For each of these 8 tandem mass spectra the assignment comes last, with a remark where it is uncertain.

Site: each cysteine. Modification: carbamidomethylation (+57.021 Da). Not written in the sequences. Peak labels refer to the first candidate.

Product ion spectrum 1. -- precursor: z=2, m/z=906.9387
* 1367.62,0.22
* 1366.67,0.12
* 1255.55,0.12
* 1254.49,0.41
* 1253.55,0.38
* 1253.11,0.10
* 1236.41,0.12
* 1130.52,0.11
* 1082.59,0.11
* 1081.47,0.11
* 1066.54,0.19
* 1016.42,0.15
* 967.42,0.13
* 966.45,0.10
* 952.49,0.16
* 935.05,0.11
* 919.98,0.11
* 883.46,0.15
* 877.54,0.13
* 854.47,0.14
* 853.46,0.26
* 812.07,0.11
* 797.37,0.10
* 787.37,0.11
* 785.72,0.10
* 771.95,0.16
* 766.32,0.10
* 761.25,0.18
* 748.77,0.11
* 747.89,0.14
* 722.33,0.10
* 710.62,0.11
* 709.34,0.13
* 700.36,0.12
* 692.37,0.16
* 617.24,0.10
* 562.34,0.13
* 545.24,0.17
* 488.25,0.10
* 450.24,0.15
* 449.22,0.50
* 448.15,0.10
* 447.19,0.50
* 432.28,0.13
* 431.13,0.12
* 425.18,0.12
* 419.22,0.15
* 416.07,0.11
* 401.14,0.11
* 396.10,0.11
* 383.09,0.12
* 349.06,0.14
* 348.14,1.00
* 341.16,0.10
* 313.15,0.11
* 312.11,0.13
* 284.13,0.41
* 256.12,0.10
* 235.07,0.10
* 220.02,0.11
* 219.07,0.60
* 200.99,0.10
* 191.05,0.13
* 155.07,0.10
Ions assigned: 449.22: y4, 562.34: y5, 709.34: y6, 853.46: y8, 966.45: y9, 1081.47: y10, 1253.55: y12, 1366.67: y13, 219.07: b2, 447.19: b4, 617.24: b6, 545.24: y5-NH3, 692.37: y6-NH3, 200.99: b2-H2O, 191.05: a2, 419.22: a4, 348.14: y3 or b3, 448.15: b4 iso1, 450.24: y4 iso1, 854.47: y8 iso1
Top candidate: M[+15.9949]AEVIGDDLGSFITNSK
Posterior probability: 99%
Mass error: +0.9 ppm; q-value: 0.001; Observed mass: 1811.863 Da; Order not shown by the fragments: M1-A2, E3-V4, G10-S11, T14-K17

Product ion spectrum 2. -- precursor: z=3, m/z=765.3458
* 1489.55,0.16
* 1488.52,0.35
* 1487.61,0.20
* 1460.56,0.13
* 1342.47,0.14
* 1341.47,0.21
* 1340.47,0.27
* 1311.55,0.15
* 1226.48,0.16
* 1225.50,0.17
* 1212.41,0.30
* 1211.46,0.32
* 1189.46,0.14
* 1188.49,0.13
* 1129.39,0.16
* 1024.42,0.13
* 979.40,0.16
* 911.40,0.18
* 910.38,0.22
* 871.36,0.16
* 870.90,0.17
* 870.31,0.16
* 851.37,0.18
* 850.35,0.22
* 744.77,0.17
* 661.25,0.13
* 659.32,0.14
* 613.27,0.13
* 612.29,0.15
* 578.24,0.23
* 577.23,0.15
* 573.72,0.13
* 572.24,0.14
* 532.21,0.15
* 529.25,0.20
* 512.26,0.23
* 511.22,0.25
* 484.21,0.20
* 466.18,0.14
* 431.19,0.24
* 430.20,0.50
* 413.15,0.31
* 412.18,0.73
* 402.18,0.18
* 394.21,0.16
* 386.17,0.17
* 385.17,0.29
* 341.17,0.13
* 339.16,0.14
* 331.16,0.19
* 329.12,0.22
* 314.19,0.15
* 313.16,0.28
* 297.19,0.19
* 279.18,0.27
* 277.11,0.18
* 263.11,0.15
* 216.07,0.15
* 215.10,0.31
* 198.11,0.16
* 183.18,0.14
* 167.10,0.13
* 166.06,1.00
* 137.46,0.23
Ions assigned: 166.06: y1, 279.18: y2, 577.23: y4, 850.35: y7, 1188.49: y10, 215.10: b2, 329.12: b3, 529.25: b5, 511.22: b5-H2O, 402.18: a4, 412.18: b4-H2O or y3-H2O, 430.20: y3 or b4
Top candidate: VDNTVFDSNNPLQGTDFEIF, carrying a sodium ion in place of a proton (+21.982 Da) at an undetermined site
Posterior probability: 40%
Observed mass: 2293.016 Da

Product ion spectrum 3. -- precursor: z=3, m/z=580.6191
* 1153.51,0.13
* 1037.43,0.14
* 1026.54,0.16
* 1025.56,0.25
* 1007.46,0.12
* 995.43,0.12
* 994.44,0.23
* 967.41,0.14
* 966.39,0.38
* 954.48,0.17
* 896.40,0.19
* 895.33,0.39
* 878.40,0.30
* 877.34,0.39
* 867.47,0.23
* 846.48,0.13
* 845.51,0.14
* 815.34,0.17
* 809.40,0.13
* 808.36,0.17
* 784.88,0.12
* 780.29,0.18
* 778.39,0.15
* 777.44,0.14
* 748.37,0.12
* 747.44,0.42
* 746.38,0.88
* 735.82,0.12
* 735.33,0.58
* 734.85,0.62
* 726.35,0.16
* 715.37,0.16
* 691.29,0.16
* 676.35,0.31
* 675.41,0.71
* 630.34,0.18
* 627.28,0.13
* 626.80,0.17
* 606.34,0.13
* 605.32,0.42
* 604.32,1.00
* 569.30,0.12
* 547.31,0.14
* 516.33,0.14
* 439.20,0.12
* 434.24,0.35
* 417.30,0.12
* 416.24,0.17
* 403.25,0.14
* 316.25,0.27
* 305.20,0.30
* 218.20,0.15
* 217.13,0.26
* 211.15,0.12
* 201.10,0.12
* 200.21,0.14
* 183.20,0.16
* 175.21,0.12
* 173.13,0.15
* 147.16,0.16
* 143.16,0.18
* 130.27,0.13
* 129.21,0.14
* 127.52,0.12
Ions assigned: none made
Top candidate: no confident match
Observed mass: 1738.835 Da

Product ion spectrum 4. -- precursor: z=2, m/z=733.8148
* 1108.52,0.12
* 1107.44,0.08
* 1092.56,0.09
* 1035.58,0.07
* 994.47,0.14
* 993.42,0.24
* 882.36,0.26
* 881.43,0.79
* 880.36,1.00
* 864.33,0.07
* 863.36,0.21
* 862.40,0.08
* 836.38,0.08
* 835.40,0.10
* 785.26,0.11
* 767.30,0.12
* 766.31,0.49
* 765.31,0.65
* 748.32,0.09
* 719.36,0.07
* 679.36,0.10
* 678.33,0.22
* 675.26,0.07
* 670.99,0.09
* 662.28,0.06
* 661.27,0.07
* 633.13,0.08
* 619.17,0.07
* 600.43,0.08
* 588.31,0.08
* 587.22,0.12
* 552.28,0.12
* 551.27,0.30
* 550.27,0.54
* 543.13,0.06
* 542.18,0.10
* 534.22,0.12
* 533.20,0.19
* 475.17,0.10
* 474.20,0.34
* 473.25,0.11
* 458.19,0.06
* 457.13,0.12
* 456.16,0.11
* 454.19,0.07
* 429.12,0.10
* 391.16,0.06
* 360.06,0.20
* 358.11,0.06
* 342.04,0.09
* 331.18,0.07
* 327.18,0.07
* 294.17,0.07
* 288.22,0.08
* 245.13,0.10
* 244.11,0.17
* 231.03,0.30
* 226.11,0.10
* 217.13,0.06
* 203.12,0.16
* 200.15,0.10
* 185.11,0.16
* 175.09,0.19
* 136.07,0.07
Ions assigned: 175.09: y1, 550.27: y4, 678.33: y5, 765.31: y6, 880.36: y7, 993.42: y8, 1107.44: y9, 231.03: b2, 360.06: b3, 474.20: b4, 587.22: b5, 288.22: y2-H2O, 533.20: y4-NH3, 661.27: y5-NH3, 748.32: y6-NH3, 862.40: y7-H2O, 863.36: y7-NH3, 342.04: b3-H2O, 456.16: b4-H2O, 457.13: b4-NH3, 203.12: a2, 475.17: b4 iso1, 679.36: y5 iso1, 864.33: y7-NH3 iso1, 994.47: y8 iso1
Top candidate: DDENIN[+0.9840]SQPFMR
Posterior probability: 75%
Lower-ranked matches: DDENINSQ[+0.9840]PFMR (confidence 15%)
Positional isomers that this scan does not fully resolve.
Observed mass: 1465.615 Da

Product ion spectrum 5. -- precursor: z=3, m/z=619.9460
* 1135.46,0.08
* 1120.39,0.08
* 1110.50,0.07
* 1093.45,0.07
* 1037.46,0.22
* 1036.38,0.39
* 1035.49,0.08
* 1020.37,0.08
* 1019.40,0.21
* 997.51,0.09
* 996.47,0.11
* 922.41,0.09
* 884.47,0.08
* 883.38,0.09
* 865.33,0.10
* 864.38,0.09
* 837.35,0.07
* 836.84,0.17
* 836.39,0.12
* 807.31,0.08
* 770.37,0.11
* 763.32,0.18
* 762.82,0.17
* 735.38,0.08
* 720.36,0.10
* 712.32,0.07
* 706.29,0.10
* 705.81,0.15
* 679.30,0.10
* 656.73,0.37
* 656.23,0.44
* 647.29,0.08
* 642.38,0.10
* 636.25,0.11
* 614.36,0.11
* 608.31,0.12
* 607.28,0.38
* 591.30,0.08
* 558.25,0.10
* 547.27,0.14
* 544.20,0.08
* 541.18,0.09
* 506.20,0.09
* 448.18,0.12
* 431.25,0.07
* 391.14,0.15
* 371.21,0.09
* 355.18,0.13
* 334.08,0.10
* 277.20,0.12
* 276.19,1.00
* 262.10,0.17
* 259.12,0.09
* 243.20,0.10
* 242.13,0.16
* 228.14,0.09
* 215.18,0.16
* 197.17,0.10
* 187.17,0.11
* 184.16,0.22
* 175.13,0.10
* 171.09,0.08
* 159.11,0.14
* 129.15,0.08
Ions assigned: 175.13: y1, 276.19: y2, 391.14: y3, 506.20: y4, 607.28: y5, 720.36: y6, 807.31: y7, 864.38: y8, 558.25: y10^2, 656.23: y12^2, 705.81: y13^2, 763.32: y14^2, 836.39: y15^2, 187.17: b2, 334.08: b3, 448.18: b4, 547.27: b5, 259.12: y2-NH3, 647.29: y12-H2O^2, 431.25: b4-NH3, 1120.39: b11-H2O, 159.11: a2, 1110.50: a11, 608.31: y5 iso1
Top candidate: ADFNVPVDNGSITDDTR plus a sodium ion in place of a proton (+21.982 Da), site not determined
Posterior probability: 90%
Observed mass: 1856.816 Da

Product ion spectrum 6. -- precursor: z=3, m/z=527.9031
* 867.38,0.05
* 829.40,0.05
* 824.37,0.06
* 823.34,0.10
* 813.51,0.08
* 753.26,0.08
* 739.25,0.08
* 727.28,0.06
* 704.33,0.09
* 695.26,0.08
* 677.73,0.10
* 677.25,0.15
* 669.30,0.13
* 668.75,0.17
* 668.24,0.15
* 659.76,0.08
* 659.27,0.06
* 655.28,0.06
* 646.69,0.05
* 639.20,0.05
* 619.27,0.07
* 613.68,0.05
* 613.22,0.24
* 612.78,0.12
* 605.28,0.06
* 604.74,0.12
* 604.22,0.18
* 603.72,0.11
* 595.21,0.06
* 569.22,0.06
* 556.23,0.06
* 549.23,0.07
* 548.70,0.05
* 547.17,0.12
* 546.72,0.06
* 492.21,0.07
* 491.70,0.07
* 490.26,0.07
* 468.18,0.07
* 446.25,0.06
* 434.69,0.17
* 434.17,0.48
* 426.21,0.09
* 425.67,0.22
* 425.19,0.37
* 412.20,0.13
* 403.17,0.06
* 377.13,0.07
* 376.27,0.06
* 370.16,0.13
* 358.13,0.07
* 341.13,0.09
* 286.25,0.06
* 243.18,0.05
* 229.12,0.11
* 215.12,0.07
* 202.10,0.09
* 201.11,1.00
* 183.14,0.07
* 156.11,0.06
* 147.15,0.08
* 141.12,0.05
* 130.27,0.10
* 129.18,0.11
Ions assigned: 147.15: y1, 376.27: y4, 490.26: y5, 619.27: y6, 829.40: y8, 491.70: y9^2, 556.23: y10^2, 613.22: y11^2, 677.25: y12^2, 229.12: b2, 753.26: b6, 425.19: b7^2, 546.72: b9^2, 201.11: a2, 603.72: b10^2 or y11-H2O^2
Top candidate: DIELEDPLENTGAK with a calcium ion in place of two protons (+37.947 Da); the site is not settled
Posterior probability: 90%
Observed mass: 1580.687 Da

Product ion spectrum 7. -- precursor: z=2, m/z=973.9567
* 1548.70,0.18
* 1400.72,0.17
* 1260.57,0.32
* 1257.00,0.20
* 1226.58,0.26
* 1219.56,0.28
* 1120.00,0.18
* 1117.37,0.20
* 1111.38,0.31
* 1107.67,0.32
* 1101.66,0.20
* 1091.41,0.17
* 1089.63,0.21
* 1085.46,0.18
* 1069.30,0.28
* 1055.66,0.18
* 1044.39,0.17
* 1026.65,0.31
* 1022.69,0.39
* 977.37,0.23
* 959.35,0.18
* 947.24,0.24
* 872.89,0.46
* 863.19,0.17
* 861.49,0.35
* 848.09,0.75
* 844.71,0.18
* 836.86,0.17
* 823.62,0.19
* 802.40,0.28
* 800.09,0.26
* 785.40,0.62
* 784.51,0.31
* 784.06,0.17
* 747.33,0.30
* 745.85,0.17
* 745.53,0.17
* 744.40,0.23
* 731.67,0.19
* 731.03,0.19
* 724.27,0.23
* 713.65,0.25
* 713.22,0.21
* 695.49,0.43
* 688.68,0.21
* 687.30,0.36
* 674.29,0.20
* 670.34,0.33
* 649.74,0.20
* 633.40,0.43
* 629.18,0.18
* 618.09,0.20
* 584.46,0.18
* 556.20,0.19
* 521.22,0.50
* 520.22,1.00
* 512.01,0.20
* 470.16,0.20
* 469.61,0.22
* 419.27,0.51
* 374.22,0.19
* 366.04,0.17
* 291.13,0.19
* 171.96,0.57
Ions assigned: 419.27: y4, 520.22: y5, 633.40: y6, 747.33: y7, 861.49: y8, 1089.63: y10, 695.49: y13^2, 745.85: y14^2, 171.96: b2, 959.35: y9-NH3, 1069.30: b11-NH3
Top candidate: GNIN[+0.9840]GTGNELDNNITGNTK
Posterior probability: 80%
Lower-ranked matches: GNINGTGN[+0.9840]ELDNNITGNTK (confidence 10%)
Positional isomers that this scan does not fully resolve.
Observed mass: 1945.899 Da

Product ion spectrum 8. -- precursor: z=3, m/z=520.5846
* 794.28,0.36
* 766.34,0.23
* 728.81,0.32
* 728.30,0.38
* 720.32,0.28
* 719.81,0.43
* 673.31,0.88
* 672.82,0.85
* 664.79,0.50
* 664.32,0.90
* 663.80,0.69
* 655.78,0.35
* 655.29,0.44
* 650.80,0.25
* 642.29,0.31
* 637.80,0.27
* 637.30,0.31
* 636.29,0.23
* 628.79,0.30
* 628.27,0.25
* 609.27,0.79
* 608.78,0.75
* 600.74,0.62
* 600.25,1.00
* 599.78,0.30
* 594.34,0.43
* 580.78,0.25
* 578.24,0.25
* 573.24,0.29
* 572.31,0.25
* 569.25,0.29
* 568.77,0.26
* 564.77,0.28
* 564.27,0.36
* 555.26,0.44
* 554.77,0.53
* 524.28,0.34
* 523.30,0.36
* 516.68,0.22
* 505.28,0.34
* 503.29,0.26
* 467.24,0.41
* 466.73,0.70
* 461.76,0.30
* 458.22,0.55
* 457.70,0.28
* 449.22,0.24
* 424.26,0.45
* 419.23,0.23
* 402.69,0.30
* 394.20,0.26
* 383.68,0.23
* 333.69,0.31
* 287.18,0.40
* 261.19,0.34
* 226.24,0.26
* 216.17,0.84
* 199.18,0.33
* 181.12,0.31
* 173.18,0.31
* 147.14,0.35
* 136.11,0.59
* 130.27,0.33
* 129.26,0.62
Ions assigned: 147.14: y1, 261.19: y2, 424.26: y3, 523.30: y4, 594.34: y5, 383.68: y7^2, 419.23: y8^2, 580.78: y11^2, 637.30: y12^2, 672.82: y13^2, 216.17: b2, 287.18: b3, 794.28: b8, 569.25: b12^2, 505.28: y4-H2O, 766.34: y7 or a8, 136.11: immonium Y
Top candidate: SQALIDGAATAVYNK with a calcium ion in place of two protons (+37.947 Da) (unlocalised)
Posterior probability: 90%
Observed mass: 1558.732 Da

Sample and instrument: Sample from Trichodesmium erythraeum IMS101. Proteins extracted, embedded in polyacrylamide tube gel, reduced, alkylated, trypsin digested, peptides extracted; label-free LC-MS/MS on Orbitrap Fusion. Enzyme used for proteolysis: trypsin. The instrument used was Orbitrap Fusion. Low-resolution MS/MS; allow 0.5 m/z on fragment masses.